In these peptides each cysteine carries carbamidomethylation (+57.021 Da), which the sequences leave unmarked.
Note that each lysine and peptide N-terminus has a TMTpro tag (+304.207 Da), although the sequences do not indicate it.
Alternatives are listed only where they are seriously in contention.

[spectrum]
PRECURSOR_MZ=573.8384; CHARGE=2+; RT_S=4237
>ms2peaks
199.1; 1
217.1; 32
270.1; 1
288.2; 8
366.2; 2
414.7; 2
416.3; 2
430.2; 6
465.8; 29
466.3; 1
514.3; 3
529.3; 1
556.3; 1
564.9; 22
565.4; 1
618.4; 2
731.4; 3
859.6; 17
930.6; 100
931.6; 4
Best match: ALELQAPT
ID confidence: confident
Alternative assignments: n/a
Mods: only the fixed ones; Molecular formula: C45[13C]7H88N10[15N]2O16; Error: +0.5 ppm; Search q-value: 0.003; Protein match: ATP synthase subunit alpha (atpA, A0ABY3WLA3); Location: 132-139; Observed mass: 1145.662 Da; Cleavage: one end was not made by the enzyme; Stretches of unproven order: A1-E3, P7-T8
Assigned peaks:
b6: 930.6
y2: 217.1
precursor-H2O²⁺: 564.9
b5: 859.6
y3: 288.2
b6+i: 931.6
b4: 731.4
b3: 618.4
y2-H2O: 199.1

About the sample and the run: Species sampled: Streptomyces formicae. Proteins were cut into peptides with trypsin. Spectra were acquired by CID fragmentation; the instrument was Orbitrap Eclipse. Fragment tolerance: 0.5 m/z.